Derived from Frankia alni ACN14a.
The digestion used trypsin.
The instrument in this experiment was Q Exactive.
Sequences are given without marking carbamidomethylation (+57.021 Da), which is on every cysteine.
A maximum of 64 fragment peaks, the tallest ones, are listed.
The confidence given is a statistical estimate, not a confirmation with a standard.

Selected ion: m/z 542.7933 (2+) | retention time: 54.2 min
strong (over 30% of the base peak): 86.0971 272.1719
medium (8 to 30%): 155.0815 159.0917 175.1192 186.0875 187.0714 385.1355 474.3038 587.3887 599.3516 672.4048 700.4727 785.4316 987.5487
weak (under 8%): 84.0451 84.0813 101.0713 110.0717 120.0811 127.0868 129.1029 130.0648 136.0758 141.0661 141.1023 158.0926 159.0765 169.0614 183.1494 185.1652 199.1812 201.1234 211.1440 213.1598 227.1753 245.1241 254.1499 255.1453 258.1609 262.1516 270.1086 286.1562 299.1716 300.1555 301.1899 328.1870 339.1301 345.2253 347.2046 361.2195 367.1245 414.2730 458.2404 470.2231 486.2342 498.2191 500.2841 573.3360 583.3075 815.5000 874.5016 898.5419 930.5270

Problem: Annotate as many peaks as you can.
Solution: y1 +R at 175.1192; y2 +P at 272.1719; y4 +LD at 500.2841; y5 +V at 599.3516; y6 +W at 785.4316; b2 +GE at 187.0714; b3 +L at 300.1555; b4 +W at 486.2342; y1-NH3 at 158.0926; y2-NH3 at 255.1453; b2-H2O at 169.0614; a2 at 159.0765; a4 at 458.2404; internal-VL-CO at 185.1652; internal-VL at 213.1598; internal-WV-CO at 258.1609; internal-WV at 286.1562; internal-VLD at 328.1870; immonium E-H2O at 84.0451; immonium L/I at 86.0971; immonium W at 159.0917

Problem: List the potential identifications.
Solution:
1) GELWVLDPR, 99%
Likely also present: ANLLVLDGLR, 2+, precursor 542.33. Ions: b2 at 186.0875; b3 at 299.1716; y3 at 345.2253; y5 at 573.3360; y6 at 672.4048